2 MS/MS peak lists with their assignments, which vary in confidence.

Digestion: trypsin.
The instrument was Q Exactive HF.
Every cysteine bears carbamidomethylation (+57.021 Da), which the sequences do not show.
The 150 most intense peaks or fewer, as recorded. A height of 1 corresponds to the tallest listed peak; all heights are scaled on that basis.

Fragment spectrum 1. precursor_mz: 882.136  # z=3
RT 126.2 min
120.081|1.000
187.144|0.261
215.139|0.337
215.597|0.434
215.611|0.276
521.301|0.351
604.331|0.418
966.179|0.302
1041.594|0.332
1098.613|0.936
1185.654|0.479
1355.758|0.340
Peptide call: TLADALN(+0.98)GADVFVGLSGPNLLSAEGLK selected as M+1 [60%]
What each peak is:
120.081	imm F
1098.613	y11
1185.654	y12
604.331	y6
521.301	y10^2
1355.758	y14
215.139	b2
1041.594	y10
187.144	a2

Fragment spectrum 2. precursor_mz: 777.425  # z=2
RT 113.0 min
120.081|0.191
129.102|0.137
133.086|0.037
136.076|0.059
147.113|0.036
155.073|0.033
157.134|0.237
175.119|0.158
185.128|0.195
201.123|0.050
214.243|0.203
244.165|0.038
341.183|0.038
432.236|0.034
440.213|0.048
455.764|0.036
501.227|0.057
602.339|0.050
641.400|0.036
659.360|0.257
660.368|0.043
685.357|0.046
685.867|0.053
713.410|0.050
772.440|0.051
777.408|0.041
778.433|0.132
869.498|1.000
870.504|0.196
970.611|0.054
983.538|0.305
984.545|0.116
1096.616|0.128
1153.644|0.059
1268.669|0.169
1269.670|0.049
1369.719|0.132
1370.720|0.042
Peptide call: ALTN(+0.98)GLNPLGGIWAR [99%]
Bonds covered: 11 of 14
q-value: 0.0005
What each peak is:
869.498	y8
983.538	y9
659.360	y6
157.134	a2
870.504	y8+i
185.128	b2
1268.669	y12
175.119	y1
1369.719	y13
1096.616	y10
984.545	y9+i
1153.644	y11
772.440	y7
602.339	y5
1269.670	y12+i
440.213	b5-H2O
685.357	b7
660.368	y6+i
1370.720	y13+i
432.236	y3